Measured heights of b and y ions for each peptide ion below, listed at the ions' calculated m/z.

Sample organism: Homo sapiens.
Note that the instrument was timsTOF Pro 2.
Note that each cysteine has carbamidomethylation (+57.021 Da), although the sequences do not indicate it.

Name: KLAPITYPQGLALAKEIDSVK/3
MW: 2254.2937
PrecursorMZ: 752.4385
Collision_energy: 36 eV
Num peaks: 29
313.22 70 b3
333.21 88 y3
523.36 35 b5
537.31 55 y10++
561.32 46 y5
591.85 68 b11++
593.86 54 y11++
622.37 83 y12++
624.41 92 b6
627.37 100 b12++
686.40 69 y13++
690.37 12 y6
719.43 48 b14++
734.92 61 y14++
787.47 6 b7
816.45 65 y15++
818.46 38 y7
866.98 32 y16++
889.50 44 y8
904.54 78 b17++
962.05 57 b18++
972.05 54 y18++
1002.58 29 y9
1007.56 56 y19++
1012.58 38 b9
1055.10 75 b20++
1069.60 40 b10
1073.62 46 y10
1182.69 71 b11

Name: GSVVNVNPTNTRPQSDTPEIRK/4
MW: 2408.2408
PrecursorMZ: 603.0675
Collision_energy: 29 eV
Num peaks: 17
343.20 33 b4
457.24 43 b5
585.81 32 y10++
620.33 11 b12++
642.39 19 y5
663.86 39 y11++
670.35 25 b7
714.38 22 y12++
767.40 21 b8
771.41 37 y13++
821.93 53 y14++
858.47 18 y7
870.46 100 y15++
927.48 55 y16++
932.96 29 b18++
945.50 22 y8
977.01 24 y17++

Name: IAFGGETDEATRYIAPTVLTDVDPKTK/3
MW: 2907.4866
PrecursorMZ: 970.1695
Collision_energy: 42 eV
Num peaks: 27
389.22 47 b4
473.31 54 y4
508.78 54 y9++
624.80 66 b12++
657.37 53 y12++
687.40 36 y6
692.89 100 y13++
706.33 51 b13++
762.87 49 b14++
798.39 60 b15++
802.43 32 y7
897.44 49 b17++
903.48 32 y8
1003.52 32 b19++
1016.56 28 y9
1059.58 31 y19++
1115.63 20 y10
1117.09 38 y20++
1167.61 50 y21++
1216.68 33 y11
1289.16 31 y24++
1313.73 35 y12
1362.69 38 y25++
1381.70 25 b26++
1384.77 27 y13
1411.65 22 b13
1595.77 24 b15

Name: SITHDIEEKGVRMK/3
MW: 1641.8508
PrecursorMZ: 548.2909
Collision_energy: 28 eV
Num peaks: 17
278.15 59 y2
424.24 34 y7++
533.32 6 y4
554.26 25 b5
555.77 61 b10++
590.34 48 y5
602.82 51 y10++
667.34 34 b6
671.35 51 y11++
718.44 65 y6
721.87 100 y12++
748.88 13 b13++
796.38 26 b7
847.48 20 y7
925.43 10 b8
976.52 79 y8
1089.61 43 y9

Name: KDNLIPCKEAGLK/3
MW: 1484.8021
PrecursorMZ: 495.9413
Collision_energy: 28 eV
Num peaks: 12
388.26 74 y4
403.22 60 y7++
451.74 83 y8++
471.26 100 b4
517.30 14 y5
549.78 74 b9++
584.34 29 b5
645.39 29 y6
679.36 59 y12++
805.42 58 y7
902.48 41 y8
1015.56 6 y9

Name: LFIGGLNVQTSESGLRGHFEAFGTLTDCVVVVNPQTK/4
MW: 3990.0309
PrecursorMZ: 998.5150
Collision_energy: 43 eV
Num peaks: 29
261.16 38 b2
374.24 28 b3
376.22 40 y3
473.27 41 y4
488.29 32 b5
492.30 45 y9++
572.31 57 y10++
587.31 59 y5
601.37 11 b6
686.38 55 y6
715.41 37 b7
785.45 100 y7
884.52 62 y8
933.99 54 b18++
983.59 13 y9
1007.53 39 b19++
1131.56 40 y20++
1143.62 28 y10
1209.61 31 b23++
1258.65 14 y11
1259.66 32 b12
1260.14 32 b24++
1294.67 38 y23++
1346.70 23 b13
1359.69 32 y12
1472.78 23 y13
1474.73 20 y27++
1554.27 16 b29++
1603.80 14 b30++

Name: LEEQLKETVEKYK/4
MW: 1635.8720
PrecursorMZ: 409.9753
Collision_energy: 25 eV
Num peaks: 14
284.16 27 y4++
310.18 96 y2
438.27 35 y3
500.24 42 b4
512.79 100 y8++
567.31 86 y4
569.33 94 y9++
633.36 76 y10++
666.38 55 y5
697.88 64 y11++
767.43 79 y6
896.47 61 y7
1024.57 49 y8
1137.65 45 y9

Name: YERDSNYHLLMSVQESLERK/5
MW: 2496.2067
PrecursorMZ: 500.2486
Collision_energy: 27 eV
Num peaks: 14
273.17 100 y4++
432.26 81 y3
494.77 59 y8++
533.22 81 b8++
545.34 50 y4
632.37 72 y5
646.31 87 b10++
711.83 72 b11++
755.34 69 b12++
761.42 58 y6
765.32 96 b6
928.38 18 b7
967.49 56 y16++
1075.57 70 y9

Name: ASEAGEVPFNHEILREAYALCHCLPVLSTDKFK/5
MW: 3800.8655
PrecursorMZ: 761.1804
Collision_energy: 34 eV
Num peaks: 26
288.12 100 b3
359.16 39 b4
419.74 7 y7++
422.28 46 y3
517.80 34 y9++
537.30 38 y4
545.22 23 b6
574.34 42 y10++
638.35 36 y5
644.29 36 b7
654.36 45 y11++
722.88 38 y12++
725.38 22 y6
802.90 38 y13++
838.47 32 y7
859.44 4 y14++
925.96 38 b17++
937.54 26 y8
1007.49 9 b18++
1034.59 31 y9
1043.01 36 b19++
1147.67 14 y10
1267.67 20 y21++
1307.70 26 y11
1444.76 17 y12
1482.71 3 b26++

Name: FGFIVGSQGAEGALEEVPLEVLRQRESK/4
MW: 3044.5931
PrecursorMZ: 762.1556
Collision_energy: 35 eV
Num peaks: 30
324.18 38 y5++
352.17 50 b3
363.19 15 y3
465.25 36 b4
508.30 24 y8++
519.29 16 y4
564.32 53 b5
621.34 24 b6
677.89 100 y11++
708.37 19 b7
727.43 43 y12++
791.95 70 y13++
803.45 9 y6
836.43 18 b8
856.47 80 y14++
893.45 40 b9
913.01 52 y15++
948.53 22 y16++
964.49 21 b10
977.04 62 y17++
1015.60 21 y8
1041.56 28 y18++
1077.08 17 y19++
1093.53 18 b11
1105.59 18 y20++
1150.55 36 b12
1221.59 34 b13
1241.65 28 y23++
1334.67 9 b14
1463.72 13 b15

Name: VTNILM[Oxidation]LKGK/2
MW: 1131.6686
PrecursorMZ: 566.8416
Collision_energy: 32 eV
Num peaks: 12
204.13 54 y2
315.17 38 b3
332.23 42 y3
428.25 38 b4
445.31 48 y4
541.33 53 b5
592.35 25 y5
688.37 41 b6
705.43 100 y6
818.52 55 y7
932.56 83 y8
1033.61 26 y9

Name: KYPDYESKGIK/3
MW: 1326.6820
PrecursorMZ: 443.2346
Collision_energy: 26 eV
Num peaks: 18
292.17 72 b2
317.22 54 y3
412.73 66 y7++
445.31 62 y4
470.24 44 y8++
504.25 44 b4
518.77 97 y9++
532.35 59 y5
534.75 61 b9++
591.30 53 b10++
600.30 89 y10++
661.39 42 y6
667.31 32 b5
796.35 55 b6
824.45 100 y7
883.38 20 b7
939.48 97 y8
1036.53 38 y9